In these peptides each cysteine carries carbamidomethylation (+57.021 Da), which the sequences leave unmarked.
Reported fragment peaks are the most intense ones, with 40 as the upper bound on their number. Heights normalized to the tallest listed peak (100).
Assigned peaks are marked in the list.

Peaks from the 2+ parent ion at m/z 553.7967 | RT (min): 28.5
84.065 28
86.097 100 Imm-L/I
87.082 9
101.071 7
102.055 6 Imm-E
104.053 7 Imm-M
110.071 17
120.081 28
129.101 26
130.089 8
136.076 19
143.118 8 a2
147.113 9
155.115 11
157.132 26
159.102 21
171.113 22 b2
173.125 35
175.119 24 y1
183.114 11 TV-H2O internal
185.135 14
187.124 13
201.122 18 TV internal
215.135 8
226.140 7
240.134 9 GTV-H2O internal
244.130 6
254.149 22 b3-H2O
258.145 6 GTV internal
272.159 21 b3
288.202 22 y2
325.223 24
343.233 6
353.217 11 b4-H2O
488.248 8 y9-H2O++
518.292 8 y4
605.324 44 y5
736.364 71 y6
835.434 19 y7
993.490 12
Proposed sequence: LGTVMSTEIR
ID confidence: 99%
Modified residues: none
Formula: C46H83N13O16S
Monoisotopic mass: 1105.5801 Da
Precursor error: -1.2 ppm
Measured neutral mass: 1105.579 Da
Stretches of unproven order: L1-G2, T7-E8

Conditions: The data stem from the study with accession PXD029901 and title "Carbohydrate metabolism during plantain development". Origin (species): Musa AAB Group. The sample: material: fruit pulp; extract: phenol extraction, ammonium acetate precipitation, tryptic digest. Proteins were proteolysed with trypsin. For these measurements the instrument was Q Exactive.